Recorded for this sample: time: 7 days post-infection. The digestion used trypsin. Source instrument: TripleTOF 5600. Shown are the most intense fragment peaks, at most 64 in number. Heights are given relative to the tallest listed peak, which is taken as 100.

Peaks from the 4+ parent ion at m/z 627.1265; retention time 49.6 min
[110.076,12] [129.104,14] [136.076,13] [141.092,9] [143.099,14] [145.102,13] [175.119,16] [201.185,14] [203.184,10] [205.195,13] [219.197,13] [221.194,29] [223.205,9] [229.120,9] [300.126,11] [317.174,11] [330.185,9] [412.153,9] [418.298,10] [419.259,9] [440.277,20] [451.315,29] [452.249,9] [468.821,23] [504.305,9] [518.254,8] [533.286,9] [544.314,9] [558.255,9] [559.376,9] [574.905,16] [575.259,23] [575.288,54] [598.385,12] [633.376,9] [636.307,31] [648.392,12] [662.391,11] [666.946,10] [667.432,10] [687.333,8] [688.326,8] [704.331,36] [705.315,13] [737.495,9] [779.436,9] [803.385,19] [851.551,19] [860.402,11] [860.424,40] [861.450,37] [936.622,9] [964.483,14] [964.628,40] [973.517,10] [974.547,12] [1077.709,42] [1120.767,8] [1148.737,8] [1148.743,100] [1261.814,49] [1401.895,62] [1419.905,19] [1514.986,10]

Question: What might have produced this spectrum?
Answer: (itraq8)-K(itraq8)GGILAIASLIGVEGGNATR
Confidence: 99%
Next best: none in contention

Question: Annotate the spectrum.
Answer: 1148.74 is b6, 1401.90 is b9-H2O, 575.29 is y6, 1077.71 is b5, 860.42 is y9, 964.63 is b4, 704.33 is y7, 1419.91 is b9, 803.39 is y8, 851.55 is b3, 175.12 is y1, 300.13 is int(GGNA), 666.95 is b8 2+, 973.52 is y10, 1514.99 is b10-H2O, 558.26 is y6-NH3, 1120.77 is a6

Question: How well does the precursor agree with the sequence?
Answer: We calculate m/z 627.1298, so the error is -5.2 ppm.

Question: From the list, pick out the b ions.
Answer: b3, b4, b5, b6, b8 and b9.